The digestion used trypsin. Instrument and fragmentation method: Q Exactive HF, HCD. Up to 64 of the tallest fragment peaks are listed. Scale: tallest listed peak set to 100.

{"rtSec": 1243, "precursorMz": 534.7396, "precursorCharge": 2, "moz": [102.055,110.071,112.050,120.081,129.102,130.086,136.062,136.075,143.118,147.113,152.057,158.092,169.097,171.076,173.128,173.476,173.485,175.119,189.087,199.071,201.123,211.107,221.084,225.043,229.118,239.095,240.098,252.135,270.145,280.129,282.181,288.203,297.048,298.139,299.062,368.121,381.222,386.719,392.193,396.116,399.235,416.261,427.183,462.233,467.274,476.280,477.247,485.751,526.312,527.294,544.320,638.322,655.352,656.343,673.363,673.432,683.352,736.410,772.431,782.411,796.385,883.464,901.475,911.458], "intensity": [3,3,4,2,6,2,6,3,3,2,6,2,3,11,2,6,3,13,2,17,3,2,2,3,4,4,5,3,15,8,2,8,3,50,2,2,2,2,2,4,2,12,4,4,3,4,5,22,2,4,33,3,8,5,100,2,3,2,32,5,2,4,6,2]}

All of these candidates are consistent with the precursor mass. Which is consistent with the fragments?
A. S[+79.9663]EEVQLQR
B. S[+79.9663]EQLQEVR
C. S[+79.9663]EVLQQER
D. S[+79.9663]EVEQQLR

D, which is S[+79.9663]EVEQQLR. b and y ions matched in the spectrum: 7 for A, 5 for B, 7 for C and 10 for D.

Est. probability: 0.99
Fragment matches: 102.06 = immonium E; 158.09 = y1-NH3; 175.12 = y1; 199.07 = b2-H3PO4; 201.12 = internal EV-CO; 211.11 = internal EV-H2O; 229.12 = internal EV; 288.20 = y2; 297.05 = b2; 298.14 = b3-H3PO4; 368.12 = a3; 386.72 = y6(2+); 396.12 = b3; 399.24 = y3-NH3; 416.26 = y3; 427.18 = b4-H3PO4; 485.75 = p-H3PO4(2+); 526.31 = y4-H2O; 527.29 = y4-NH3; 544.32 = y4; 655.35 = y5-H2O; 673.36 = y5; 772.43 = y6; 796.39 = b7-H3PO4; 883.46 = y7-H2O; 901.48 = y7